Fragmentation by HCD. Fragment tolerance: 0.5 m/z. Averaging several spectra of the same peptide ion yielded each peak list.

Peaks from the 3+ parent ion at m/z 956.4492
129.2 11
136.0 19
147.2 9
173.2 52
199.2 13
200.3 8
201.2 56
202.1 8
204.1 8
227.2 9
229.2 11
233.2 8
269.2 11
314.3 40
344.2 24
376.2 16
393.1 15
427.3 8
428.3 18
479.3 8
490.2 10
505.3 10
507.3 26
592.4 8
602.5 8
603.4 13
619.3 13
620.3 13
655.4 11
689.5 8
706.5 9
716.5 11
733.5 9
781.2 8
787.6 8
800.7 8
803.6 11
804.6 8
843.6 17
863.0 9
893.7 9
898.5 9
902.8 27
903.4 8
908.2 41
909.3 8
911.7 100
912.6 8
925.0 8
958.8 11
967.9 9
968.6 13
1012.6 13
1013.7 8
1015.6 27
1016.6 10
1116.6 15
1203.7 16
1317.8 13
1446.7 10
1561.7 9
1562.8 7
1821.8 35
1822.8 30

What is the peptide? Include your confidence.
SILINNDYIPYDENSTGDSTNLGHSK, probability 99%

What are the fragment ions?
  129.2 y(1)-H2O
  147.2 y(1)
  173.2 a(2)
  201.2 b(2)
  314.3 b(3)
  427.3 b(4)
  428.3 y(4)
  602.5 y(12)(2+)
  655.4 y(6)
  843.6 y(8)
  863.0 y(16)(2+)
  911.7 y(17)(2+)
  967.9 y(18)(2+)
  1015.6 y(10)
  1016.6 y(10)+i
  1116.6 y(11)
  1203.7 y(12)
  1317.8 y(13) or b(24)(2+)
  1446.7 y(14)
  1561.7 y(15)
  1562.8 y(15)+i
  1821.8 y(17)
  1822.8 y(17)+i

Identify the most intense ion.
The annotation at m/z 911.7 is y(17)(2+), which stands for the last 17 residues (PYDENSTGDSTNLGHSK), charge 2+.

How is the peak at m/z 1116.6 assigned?
m/z 1116.6 represents y(11), namely the last 11 residues (TGDSTNLGHSK), charge 1+.